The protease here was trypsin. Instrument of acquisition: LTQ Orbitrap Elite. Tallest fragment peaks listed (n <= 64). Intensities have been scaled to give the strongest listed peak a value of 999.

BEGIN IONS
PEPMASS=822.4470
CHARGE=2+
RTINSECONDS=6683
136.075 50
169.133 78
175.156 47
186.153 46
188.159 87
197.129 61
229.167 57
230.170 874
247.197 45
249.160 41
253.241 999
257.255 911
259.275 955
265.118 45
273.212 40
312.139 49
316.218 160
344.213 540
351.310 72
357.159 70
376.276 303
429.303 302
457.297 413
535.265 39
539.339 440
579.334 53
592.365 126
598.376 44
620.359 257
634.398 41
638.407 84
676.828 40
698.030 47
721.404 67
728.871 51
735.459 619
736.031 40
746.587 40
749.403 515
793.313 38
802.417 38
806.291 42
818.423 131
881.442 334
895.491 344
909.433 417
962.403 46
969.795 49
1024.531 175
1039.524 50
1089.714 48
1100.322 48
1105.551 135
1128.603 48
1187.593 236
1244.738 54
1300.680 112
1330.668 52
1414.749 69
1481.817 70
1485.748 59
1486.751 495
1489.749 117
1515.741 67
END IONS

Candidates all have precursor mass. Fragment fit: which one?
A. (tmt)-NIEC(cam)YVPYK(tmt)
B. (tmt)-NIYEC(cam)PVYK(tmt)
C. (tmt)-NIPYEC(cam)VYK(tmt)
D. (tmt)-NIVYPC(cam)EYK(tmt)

Option: B; peptide: (tmt)-NIYEC(cam)PVYK(tmt). Ion matches (b and y): 9 for A, 14 for B, 8 for C and 7 for D.

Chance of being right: 99%
Peak assignments:
* 136.075 = Y immonium
* 169.133 = internal PV-CO
* 197.129 = internal PV
* 230.170 = intact tag
* 316.218 = a1+
* 344.213 = b1+
* 357.159 = internal C(cam)PV
* 376.276 = y1+
* 429.303 = a2+
* 457.297 = b2+
* 539.339 = y2+
* 592.365 = a3+
* 620.359 = b3+
* 638.407 = y3+
* 721.404 = a4+
* 735.459 = y4+
* 749.403 = b4+
* 881.442 = a5+
* 895.491 = y5+
* 909.433 = b5+
* 1024.531 = y6+
* 1105.551 = b7+
* 1187.593 = y7+
* 1300.680 = y8+